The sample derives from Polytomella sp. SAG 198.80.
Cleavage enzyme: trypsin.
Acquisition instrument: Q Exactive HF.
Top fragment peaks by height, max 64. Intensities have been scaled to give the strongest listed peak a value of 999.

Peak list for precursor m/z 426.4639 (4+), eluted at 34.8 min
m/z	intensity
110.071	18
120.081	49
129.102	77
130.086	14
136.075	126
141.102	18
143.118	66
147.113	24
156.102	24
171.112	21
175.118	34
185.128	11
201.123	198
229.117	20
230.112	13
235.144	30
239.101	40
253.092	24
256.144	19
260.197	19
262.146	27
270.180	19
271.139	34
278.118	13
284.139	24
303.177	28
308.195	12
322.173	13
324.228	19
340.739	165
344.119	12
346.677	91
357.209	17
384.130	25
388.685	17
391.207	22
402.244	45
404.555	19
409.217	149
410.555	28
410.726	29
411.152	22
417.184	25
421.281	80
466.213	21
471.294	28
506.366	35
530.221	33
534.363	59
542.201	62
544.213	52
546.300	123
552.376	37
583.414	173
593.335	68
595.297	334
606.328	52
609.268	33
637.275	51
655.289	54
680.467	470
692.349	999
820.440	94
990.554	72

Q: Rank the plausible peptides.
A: DIMDHTGIKPWFSR, near certain, 99%

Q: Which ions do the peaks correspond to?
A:
ion	m/z
y1	175.118
y2	262.146
y3	409.217
y4	595.297
y5	692.349
y5^2	346.677
y6	820.440
y6^2	410.726
y8	990.554
y9^2	546.300
b2	229.117
y3-H2O	391.207
a2	201.123
int(GI-CO)	143.118
int(GI)	171.112
int(DH)	253.092
int(PW-CO)	256.144
int(PW)	284.139
int(MDH)	384.130
imm H	110.071
imm F	120.081

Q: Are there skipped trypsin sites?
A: Zero missed sites.

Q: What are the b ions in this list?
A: b2.

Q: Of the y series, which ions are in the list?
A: y1, y2, y3, y4, y5, y6, y8 and y9.